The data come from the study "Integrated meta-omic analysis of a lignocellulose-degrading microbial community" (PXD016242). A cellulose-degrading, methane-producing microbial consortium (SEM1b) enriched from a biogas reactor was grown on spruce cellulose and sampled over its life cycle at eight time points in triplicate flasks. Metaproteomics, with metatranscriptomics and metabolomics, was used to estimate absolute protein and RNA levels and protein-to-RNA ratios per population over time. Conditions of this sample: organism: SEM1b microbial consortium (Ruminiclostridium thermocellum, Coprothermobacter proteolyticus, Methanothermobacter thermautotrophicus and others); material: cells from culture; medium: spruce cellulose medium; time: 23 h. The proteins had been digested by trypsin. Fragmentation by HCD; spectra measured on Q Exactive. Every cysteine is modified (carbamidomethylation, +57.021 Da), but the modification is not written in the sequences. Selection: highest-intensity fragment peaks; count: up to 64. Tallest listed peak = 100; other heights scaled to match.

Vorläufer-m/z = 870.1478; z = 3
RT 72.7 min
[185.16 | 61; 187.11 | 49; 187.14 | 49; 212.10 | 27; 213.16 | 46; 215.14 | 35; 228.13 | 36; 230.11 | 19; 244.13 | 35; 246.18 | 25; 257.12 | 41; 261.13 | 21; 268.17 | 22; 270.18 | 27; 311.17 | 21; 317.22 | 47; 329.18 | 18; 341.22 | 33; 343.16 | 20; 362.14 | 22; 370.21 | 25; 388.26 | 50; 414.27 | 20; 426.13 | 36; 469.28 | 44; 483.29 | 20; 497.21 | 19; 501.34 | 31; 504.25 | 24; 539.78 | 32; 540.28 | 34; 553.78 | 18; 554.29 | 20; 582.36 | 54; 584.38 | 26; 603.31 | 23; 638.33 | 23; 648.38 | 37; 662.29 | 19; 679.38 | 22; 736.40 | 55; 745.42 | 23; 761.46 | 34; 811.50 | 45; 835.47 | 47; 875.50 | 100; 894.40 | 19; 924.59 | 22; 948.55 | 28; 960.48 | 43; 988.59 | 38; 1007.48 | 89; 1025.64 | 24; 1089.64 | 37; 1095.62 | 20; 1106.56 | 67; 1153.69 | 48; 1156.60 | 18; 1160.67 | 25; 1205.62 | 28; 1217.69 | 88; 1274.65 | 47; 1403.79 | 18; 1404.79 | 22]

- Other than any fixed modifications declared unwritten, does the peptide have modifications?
  Yes, record oxidation on M8 and oxidation on M20.

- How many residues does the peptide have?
  The peptide is 25 residues long.

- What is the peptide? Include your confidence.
  LVGAQIYM[Oxidation]DVVSVGATINIM[Oxidation]LAAVK - 0.99

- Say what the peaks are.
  {"a(2)": 185.16, "internal VS": 187.11, "internal TI-28": 187.14, "internal GAT-18": 212.10, "b(2)": 213.16, "internal TI": 215.14, "internal IN": 228.13, "internal GAT": 230.11, "internal SVG": 244.13, "y(2)": 246.18, "internal GAQ": 257.12, "internal IM[Oxidation]": 261.13, "b(3)": 270.18, "internal TIN-18": 311.17, "y(3)": 317.22, "internal TIN": 329.18, "b(4)": 341.22, "internal M[Oxidation]DV": 362.14, "internal GAQI": 370.21, "y(4)": 388.26, "internal YM[Oxidation]D": 426.13, "b(5)": 469.28, "y(5)": 501.34, "b(6)": 582.36, "y(6)-64": 584.38, "y(6)": 648.38, "b(7)": 745.42, "y(7)": 761.46, "y(8)-64": 811.50, "y(8)": 875.50, "y(9)-64": 924.59, "y(9)": 988.59, "b(9)": 1007.48, "y(10)-64": 1025.64, "y(10)": 1089.64, "b(10)": 1106.56, "y(12)-64": 1153.69, "y(11)": 1160.67, "b(11)": 1205.62, "y(12)": 1217.69, "b(12)-18": 1274.65, "y(14)": 1403.79, "y(14) isotope": 1404.79}

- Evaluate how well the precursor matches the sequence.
  Calc. m/z 870.1411, error +7.7 ppm.

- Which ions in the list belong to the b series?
  b2, b3, b4, b5, b6, b7, b9, b10 and b11.